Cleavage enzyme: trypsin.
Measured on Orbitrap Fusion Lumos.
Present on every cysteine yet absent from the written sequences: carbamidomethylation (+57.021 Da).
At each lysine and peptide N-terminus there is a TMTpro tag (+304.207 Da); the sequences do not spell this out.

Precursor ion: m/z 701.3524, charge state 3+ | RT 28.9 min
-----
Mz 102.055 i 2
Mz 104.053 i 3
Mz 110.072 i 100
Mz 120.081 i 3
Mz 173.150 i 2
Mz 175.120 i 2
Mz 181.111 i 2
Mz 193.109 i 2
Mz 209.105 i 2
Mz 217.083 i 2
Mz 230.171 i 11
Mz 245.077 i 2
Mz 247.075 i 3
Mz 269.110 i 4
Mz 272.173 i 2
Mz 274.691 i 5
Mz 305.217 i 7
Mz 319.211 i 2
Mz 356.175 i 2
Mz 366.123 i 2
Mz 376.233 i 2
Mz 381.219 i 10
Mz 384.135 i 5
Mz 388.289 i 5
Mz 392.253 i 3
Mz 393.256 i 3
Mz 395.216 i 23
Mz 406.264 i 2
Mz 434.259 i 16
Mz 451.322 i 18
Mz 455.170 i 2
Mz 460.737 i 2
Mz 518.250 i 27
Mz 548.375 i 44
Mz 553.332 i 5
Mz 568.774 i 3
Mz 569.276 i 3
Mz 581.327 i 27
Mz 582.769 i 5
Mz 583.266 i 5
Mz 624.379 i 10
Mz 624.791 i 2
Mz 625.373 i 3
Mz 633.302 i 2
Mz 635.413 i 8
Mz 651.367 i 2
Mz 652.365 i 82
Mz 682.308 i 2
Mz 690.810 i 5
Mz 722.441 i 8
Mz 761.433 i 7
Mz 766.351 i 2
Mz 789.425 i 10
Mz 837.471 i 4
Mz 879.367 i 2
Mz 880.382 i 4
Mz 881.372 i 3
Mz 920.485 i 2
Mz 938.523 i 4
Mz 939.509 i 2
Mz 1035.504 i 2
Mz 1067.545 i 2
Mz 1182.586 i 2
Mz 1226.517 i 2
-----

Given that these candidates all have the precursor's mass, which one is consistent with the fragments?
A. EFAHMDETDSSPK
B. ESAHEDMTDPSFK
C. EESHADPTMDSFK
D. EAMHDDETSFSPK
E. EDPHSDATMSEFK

Candidate A, EFAHMDETDSSPK.

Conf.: 99%
Interpreted peaks: 451.322: y1, 548.375: y2, 274.691: y2^2, 635.413: y3, 722.441: y4, 837.471: y5, 938.523: y6, 1182.586: y8, 434.259: b1, 581.327: b2, 652.365: b3, 789.425: b4, 395.216: b4^2, 460.737: b5^2, 518.250: b6^2, 582.769: b7^2, 633.302: b8^2, 690.810: b9^2, 406.264: a1, 553.332: a2, 761.433: a4, 181.111: int. AH-CO, 209.105: int. AH, 217.083: int. TD, 245.077: int. DE, 247.075: int. MD, 269.110: int. HM, 356.175: int. FAH, 384.135: int. HMD, 455.170: int. AHMD, 102.055: imm. E, 104.053: imm. M, 110.072: imm. H, 120.081: imm. F, 305.217: tag ion, 583.266: b7^2 M+1